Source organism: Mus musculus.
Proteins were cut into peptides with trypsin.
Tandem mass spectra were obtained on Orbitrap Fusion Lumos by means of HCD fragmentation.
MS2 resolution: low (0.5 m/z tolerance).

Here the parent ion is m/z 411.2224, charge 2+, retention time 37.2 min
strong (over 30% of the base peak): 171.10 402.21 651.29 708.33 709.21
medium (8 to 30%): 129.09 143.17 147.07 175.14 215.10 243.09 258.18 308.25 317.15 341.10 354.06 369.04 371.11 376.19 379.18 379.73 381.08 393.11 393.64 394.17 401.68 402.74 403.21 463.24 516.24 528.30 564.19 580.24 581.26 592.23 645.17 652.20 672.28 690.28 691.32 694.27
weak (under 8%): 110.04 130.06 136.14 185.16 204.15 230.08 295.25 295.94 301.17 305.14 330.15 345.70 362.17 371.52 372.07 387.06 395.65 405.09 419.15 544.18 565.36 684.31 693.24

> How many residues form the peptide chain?
It contains 9 residues.

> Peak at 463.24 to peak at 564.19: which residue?
The distance between the peaks is 100.95, which fits the residue mass of threonine (T), 101.05.

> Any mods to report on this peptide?
None.

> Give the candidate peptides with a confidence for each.
LGSTSATGK (0.99)

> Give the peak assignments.
129.09 = y1-18 | 143.17 = a2 | 147.07 = y1 | 171.10 = b2 | 204.15 = y2 | 230.08 = a3 | 258.18 = b3 | 305.14 = y3 | 341.10 = b4-18 | 376.19 = y4 | 402.21 = p-18^2 | 463.24 = y5 | 564.19 = y6 | 565.36 = y6+i | 651.29 = y7 | 652.20 = y7+i | 690.28 = y8-18 | 708.33 = y8

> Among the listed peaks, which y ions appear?
y1, y2, y3, y4, y5, y6, y7 and y8.